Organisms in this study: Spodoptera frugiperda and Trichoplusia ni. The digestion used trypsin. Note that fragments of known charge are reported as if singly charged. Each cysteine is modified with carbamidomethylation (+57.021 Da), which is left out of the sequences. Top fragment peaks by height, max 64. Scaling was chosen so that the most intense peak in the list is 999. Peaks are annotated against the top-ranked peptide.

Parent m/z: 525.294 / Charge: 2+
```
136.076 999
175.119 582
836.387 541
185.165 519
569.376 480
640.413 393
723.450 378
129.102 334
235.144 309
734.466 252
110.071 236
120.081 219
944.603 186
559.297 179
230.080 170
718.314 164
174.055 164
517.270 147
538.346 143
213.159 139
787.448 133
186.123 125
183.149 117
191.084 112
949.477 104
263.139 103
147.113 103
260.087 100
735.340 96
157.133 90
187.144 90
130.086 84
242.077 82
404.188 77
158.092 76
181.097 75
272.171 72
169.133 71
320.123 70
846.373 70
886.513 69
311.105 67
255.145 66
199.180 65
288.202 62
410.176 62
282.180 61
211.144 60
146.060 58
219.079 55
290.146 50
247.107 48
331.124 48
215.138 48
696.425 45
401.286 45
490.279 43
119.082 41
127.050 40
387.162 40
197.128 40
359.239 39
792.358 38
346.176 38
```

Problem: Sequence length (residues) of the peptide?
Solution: Residue count: 9.

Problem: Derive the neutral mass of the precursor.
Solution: The expression (m/z − 1.00728) × 2 evaluates to 1048.573 Da.

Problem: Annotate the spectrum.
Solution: 175.119 y1 +R; 288.202 y2 +L; 359.239 y3 +A; 569.376 y5 +PI; 640.413 y6 +A; 787.448 y7 +M[+15.9949]; 263.139 b2 +VY; 410.176 b3 +M[+15.9949]; 158.092 y1-NH3; 723.450 y7-CH4SO; 886.513 y8-CH4SO; 346.176 b3-CH4SO; 235.144 a2; 282.180 internal-API; 136.076 imm. Y

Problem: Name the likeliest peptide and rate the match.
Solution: VYM[+15.9949]APIALR [99%]

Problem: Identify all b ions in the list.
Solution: b2 and b3.